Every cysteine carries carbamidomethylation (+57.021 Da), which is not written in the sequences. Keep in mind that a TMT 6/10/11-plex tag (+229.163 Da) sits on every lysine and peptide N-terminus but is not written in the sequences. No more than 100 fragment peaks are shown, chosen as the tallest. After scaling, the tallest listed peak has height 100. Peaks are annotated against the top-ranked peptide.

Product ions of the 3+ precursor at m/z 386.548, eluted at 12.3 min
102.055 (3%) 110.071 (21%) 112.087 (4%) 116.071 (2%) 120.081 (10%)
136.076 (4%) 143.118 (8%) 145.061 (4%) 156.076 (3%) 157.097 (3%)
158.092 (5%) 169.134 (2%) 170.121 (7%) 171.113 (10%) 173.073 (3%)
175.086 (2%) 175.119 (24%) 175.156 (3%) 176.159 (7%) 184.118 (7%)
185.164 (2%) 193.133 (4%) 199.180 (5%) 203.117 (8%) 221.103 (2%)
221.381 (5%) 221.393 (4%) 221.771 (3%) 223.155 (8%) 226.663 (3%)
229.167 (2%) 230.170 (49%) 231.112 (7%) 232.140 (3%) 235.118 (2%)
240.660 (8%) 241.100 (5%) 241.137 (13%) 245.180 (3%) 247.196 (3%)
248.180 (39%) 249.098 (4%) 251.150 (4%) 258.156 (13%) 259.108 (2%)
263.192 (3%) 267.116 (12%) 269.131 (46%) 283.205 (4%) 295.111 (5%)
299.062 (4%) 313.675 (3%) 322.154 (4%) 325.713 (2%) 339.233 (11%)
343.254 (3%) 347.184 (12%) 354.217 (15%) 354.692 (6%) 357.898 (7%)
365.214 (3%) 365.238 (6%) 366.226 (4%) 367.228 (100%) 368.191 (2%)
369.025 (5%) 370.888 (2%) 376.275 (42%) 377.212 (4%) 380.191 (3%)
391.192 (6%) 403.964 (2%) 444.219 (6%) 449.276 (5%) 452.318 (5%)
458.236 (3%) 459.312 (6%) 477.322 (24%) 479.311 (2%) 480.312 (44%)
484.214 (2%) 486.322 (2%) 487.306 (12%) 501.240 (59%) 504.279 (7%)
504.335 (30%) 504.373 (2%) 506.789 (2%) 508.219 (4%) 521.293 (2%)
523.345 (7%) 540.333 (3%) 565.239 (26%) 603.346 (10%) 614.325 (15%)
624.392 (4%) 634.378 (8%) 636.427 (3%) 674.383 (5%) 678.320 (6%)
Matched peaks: y1 (175.119); y2 (322.154); y4 (508.219); y5 (565.239); y6 (678.320); b1 (367.228); b1^2+ (184.118); b2 (480.312); b2^2+ (240.660); b4^2+ (325.713); y1-17 (158.092); y2-64 (258.156); y4-64 (444.219); y5-64 (501.240); y6-64 (614.325); a1 (339.233); a2 (452.318); precursor-64^3+ (365.214); E immonium (102.055); H immonium (110.071); R-17 immonium (112.087); intact tag (230.170)
Candidates:
1. HILGGEM[+15.9949]R - almost certain, 99%
Mods: oxidation on M7; Calculated monoisotopic mass: 1156.6226 Da; Cleavages seen: 6 of 7; Observed mass: 1156.622 Da

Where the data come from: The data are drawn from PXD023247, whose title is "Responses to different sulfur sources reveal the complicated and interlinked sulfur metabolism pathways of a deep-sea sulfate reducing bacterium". Sample: Oceanidesulfovibrio marinus. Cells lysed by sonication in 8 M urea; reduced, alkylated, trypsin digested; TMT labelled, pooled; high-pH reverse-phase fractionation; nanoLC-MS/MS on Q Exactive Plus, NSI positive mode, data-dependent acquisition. Sample conditions: run type: fraction series; strain: CS1; material: cells. Cleaved with trypsin. Recorded with HCD fragmentation (instrument: Q Exactive Plus).